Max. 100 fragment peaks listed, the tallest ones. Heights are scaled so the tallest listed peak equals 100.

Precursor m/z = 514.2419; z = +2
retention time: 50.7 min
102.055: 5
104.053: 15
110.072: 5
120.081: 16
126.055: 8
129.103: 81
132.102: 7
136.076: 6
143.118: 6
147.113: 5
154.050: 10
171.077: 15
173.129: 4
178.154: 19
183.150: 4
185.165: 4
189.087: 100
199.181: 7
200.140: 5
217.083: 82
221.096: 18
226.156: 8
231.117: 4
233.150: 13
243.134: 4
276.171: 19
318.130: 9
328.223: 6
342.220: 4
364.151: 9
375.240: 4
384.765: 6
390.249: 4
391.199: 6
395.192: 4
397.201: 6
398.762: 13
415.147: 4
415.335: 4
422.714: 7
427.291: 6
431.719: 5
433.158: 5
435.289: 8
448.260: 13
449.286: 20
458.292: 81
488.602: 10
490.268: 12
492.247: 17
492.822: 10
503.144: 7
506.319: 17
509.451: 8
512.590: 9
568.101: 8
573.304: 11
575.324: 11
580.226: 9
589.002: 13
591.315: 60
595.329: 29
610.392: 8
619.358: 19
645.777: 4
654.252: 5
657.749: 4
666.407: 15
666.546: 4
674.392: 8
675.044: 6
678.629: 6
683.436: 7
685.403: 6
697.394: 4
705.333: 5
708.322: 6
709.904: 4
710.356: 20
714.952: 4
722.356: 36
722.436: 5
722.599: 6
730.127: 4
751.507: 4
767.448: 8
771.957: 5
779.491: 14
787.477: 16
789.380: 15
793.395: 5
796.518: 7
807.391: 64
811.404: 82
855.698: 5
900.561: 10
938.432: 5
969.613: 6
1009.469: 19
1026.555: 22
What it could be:
1. SETDFKVMA | 99%
Formula: C44H70N10O16S
Monoisotopic mass: 1026.4692 Da
Error: +0.0 ppm
Share of listed intensity explained: 40%
Bonds covered: 7 of 8
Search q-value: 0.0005
Observed mass: 1026.469 Da
Matched peaks: imm E = 102.055, imm M = 104.053, imm F = 120.081, a2+ = 189.087, b2+ = 217.083, y2+ = 221.096, b3+ = 318.130, int(TDF) = 364.151, int(FKV) = 375.240, int(DFK) = 391.199, b7-H2O++ = 395.192, y7-H2O++ = 397.201, b4-H2O+ = 415.147, b4+ = 433.158, y4+ = 448.260, int(DFKV) = 490.268, int(TDFK) = 492.247, b5+ = 580.226, y5+ = 595.329, b6+ = 708.322, y6+ = 710.356, b7-H2O+ = 789.380, y7-H2O+ = 793.395, b7+ = 807.391, y7+ = 811.404, b8+ = 938.432

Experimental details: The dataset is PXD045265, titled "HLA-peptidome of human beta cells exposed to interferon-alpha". Sample from Homo sapiens. Immunopeptidomics of the human ECN90 beta-cell line, resting or exposed to interferon-alpha, to see how the cytokine changes the HLA class I peptide repertoire. Only interferon-alpha-treated runs are present in this subset, with biological replicates split into odd and even HPLC fractions. Proteolytic digestion was not part of the sample preparation. Note that the instrument was Q Exactive HF.